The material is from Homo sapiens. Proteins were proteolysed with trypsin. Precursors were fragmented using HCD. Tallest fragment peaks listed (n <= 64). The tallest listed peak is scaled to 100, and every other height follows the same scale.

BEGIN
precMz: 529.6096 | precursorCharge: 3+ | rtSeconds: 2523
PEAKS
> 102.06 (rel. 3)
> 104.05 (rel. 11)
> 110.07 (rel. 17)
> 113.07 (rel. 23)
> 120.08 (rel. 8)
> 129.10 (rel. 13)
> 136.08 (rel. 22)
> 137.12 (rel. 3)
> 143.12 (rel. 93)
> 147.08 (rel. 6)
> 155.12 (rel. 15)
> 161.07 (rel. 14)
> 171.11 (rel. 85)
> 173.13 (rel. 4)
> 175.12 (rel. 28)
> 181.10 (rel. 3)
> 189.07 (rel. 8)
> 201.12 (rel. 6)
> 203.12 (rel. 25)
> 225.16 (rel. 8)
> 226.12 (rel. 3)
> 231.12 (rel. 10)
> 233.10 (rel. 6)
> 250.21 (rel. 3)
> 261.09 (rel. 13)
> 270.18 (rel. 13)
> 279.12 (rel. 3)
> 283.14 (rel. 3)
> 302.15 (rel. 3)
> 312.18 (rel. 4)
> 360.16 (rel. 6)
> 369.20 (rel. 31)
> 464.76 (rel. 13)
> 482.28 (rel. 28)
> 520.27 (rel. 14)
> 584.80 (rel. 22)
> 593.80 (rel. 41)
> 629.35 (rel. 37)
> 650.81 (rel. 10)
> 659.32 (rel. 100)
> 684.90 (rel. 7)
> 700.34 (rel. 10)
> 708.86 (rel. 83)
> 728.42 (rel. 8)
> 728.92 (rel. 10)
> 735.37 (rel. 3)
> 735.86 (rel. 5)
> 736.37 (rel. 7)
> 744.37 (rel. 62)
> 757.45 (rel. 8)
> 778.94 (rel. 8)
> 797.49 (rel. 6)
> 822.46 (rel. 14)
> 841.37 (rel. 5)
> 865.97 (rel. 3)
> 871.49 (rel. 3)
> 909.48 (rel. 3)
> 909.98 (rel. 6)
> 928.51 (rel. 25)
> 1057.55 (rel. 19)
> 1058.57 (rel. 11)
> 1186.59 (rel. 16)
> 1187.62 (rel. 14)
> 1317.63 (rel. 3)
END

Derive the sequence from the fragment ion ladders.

Precursor m/z 529.6096, charge 3+, neutral mass 1585.807 Da.

Reading from the C-terminal end, the y series starts at water plus a proton (19.018):
y1 175.12: +156.10 = R
y2 312.18: +137.06 = H
y3 369.20: +57.02 = G
y4 482.28: +113.08 = L/I
y5 629.35: +147.07 = F
y6 757.45: +128.10 = K
y7 871.49: +114.04 = N
y8 928.51: +57.02 = G
y9 1057.55: +129.04 = E
y10 1186.59: +129.04 = E
y11 1317.63: +131.04 = M
Interval from the last y ion to the full peptide (MH+): 269.18 = a gap (could be L/I + R, in either order)

b series, N-terminal residue first, counted from a proton (1.007):
b2 171.11: +170.10 = a gap (could be A + V, or G + L/I, in either order)
b3 270.18: +99.07 = V

So far the sequence reads <gap 170.10>VMEEGNKFLGHR, with masses in place of the unread parts. I and L are not distinguished.

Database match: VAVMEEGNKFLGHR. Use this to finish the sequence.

The gap of 170.10 is VA, calculated 170.106.
Whole peptide: calculated 1585.803 Da, measured 1585.807.

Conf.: 99%
Assignments: 659.32 is y11++; 143.12 is a2; 171.11 is b2; 708.86 is y12++; 744.37 is y13++; 593.80 is y10++; 629.35 is y5; 369.20 is y3; 482.28 is y4; 175.12 is y1; 203.12 is int VM-CO; 928.51 is y8; 584.80 is y10-H2O++; 1057.55 is y9; 110.07 is imm H; 1186.59 is y10; 520.27 is y9-H2O++; 261.09 is int ME; 464.76 is y8++; 270.18 is b3; 104.05 is imm M; 700.34 is y12-NH3++; 231.12 is int VM; 650.81 is y11-NH3++; 757.45 is y6; 120.08 is imm F; 736.37 is y13-NH3++ M+1; 360.16 is int VME; 233.10 is int ME-CO; 735.86 is y13-NH3++; 312.18 is y2; 871.49 is y7; 102.06 is imm E; 735.37 is y13-H2O++; 1317.63 is y11; 302.15 is int AVM